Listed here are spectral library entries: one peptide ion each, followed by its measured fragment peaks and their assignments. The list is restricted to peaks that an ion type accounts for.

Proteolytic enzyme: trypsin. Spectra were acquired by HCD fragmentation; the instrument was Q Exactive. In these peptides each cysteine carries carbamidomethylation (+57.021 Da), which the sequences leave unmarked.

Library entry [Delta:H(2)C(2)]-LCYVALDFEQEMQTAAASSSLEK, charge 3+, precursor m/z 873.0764
212.103 11 internal-QT-H2O
229.118 5 internal-LD
230.113 10 internal-QT
235.107 10 internal-DF-CO
240.097 25 internal-EQ-H2O
258.107 36 internal-EQ
258.144 12 y2-H2O
260.106 11 internal-MQ
263.102 9 internal-DF
263.138 5 internal-YV
272.142 33 a2
276.155 14 y2
277.118 17 internal-FE
300.136 83 b2
369.139 7 internal-EQE-H2O
371.136 5 internal-QEM-H2O
387.150 6 internal-EQE
389.148 7 internal-QEM
389.239 11 y3
392.144 10 internal-DFE
405.175 7 internal-FEQ
463.200 92 b3
476.271 17 y4
520.205 5 internal-DFEQ
537.774 5 y11-H2O 2+
562.269 92 b4
633.305 100 b5
650.335 36 y6
721.371 37 y7
746.389 23 b6
792.408 48 y8
861.416 50 b7
863.442 44 y9
946.483 4 y10-H2O
964.494 42 y10
1008.483 6 b8
1074.541 6 y11-H2O
1075.528 16 y11-NH3
1092.552 19 y11
1223.591 15 y12
1335.619 4 y13-NH3
1352.636 8 y13
1394.630 4 b11
Assignment confidence: high